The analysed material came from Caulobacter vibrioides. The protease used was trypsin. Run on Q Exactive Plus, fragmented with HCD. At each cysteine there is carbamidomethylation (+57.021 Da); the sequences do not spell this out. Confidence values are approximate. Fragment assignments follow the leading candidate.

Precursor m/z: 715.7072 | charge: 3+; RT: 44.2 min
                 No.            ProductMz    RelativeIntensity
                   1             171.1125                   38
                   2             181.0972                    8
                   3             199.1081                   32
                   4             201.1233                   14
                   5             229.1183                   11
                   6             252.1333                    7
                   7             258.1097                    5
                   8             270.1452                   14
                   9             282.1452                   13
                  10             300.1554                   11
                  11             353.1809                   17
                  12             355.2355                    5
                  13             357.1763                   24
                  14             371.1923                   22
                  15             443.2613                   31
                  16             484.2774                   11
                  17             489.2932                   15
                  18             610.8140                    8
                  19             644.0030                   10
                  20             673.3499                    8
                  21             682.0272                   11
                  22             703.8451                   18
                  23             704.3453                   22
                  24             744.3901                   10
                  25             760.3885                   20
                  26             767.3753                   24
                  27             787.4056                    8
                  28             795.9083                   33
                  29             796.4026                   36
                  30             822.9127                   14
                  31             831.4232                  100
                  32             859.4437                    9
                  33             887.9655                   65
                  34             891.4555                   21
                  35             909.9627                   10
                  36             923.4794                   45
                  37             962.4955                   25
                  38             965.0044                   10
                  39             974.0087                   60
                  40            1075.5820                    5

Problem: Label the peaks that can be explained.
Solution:
  489.29 y(3) +RWK
  610.81 y(9)^2
  703.85 y(11)^2 +GE
  760.39 y(12)^2 +I
  795.91 y(13)^2 +A
  831.42 y(14)^2 +A
  887.97 y(15)^2 +I
  923.48 y(16)^2 +A
  974.01 y(17)^2 +T
  682.03 y(18)^3 +P
  199.11 b(2) +TP
  300.16 b(3) +T
  371.19 b(4) +A
  484.28 b(5) +I
  822.91 y(14)-NH3^2
  965.00 y(17)-H2O^2
  181.10 b(2)-H2O
  282.15 b(3)-H2O
  353.18 b(4)-H2O
  171.11 a(2)
  252.13 int(PTA-H2O)
  270.15 int(PTA)
  704.35 y(11)^2 M+1
  796.40 y(13)^2 M+1

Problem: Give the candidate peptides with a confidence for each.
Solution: TPTAIAAIGEYAREPDRWK, 99%